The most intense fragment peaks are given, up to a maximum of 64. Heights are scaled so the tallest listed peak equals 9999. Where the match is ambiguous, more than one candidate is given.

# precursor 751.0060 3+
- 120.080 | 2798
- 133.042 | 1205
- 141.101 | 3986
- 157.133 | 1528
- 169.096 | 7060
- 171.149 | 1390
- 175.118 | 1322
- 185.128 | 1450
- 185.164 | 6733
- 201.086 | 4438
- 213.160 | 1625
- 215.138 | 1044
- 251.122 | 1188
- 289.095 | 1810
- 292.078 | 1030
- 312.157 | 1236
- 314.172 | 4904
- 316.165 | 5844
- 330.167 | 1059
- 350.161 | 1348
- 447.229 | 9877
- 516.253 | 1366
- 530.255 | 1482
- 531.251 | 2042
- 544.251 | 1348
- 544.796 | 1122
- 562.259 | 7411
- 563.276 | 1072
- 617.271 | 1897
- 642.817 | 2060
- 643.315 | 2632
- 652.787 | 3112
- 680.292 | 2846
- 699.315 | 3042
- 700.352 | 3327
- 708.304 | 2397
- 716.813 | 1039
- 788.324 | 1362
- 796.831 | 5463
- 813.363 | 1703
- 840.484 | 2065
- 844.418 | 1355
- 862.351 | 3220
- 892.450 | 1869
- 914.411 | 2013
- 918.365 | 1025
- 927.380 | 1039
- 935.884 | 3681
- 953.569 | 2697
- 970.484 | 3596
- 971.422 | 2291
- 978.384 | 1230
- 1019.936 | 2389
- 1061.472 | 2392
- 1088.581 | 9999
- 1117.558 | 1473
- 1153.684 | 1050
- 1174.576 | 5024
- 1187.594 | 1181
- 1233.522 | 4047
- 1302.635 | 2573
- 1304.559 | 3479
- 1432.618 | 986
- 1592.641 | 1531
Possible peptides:
1. VIPAFMC(+57.02)QAGDFTNHN(+0.98)GTGGR 0.99
Mods: carbamidomethylation on C7 and deamidation on N16
Monoisotopic mass: 2249.9946 Da
Precursor mass error: +0.7 ppm
Matched intensity: 60%
Bond coverage: 14 of 20
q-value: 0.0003
Protein: Peptidyl-prolyl cis-trans isomerase F, mitochondrial (Ppif, Q99KR7)
Residues: 97-117
Observed mass: 2249.996 Da
Order taken from the database: V1-I2, P3-A4, G10-D11, G17-G20
Explained peaks: 120.080 (F immonium), 133.042 (C(cam) immonium), 141.101 (int PA-CO), 169.096 (int PA), 175.118 (y1+), 185.164 (a2+), 213.160 (b2+), 289.095 (int C(+57.02)Q), 292.078 (int MC(+57.02)), 316.165 (int PAF), 350.161 (y7++), 447.229 (y5+), 531.251 (y10++), 544.251 (y6-H2O+), 562.259 (y6+), 617.271 (y12++), 652.787 (y13++), 680.292 (y19+++), 699.315 (y7+), 708.304 (y14-NH3++), 716.813 (y14++), 788.324 (y15-NH3++), 796.831 (y15++), 813.363 (y8+), 862.351 (y16++), 914.411 (y9+), 927.380 (y17-NH3++), 935.884 (y17++), 1019.936 (y19++), 1061.472 (y10+), 1233.522 (y12+), 1304.559 (y13+), 1432.618 (y14+), 1592.641 (y15+)

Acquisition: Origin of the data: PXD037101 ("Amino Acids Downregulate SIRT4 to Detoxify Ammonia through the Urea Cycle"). Source organism: Mus musculus. Conditions of this sample: material: liver; extract: carbamyl-lysine peptide immunoenrichment. Proteins were cut into peptides with trypsin. Spectra were acquired by HCD fragmentation; the instrument was Orbitrap Fusion Lumos.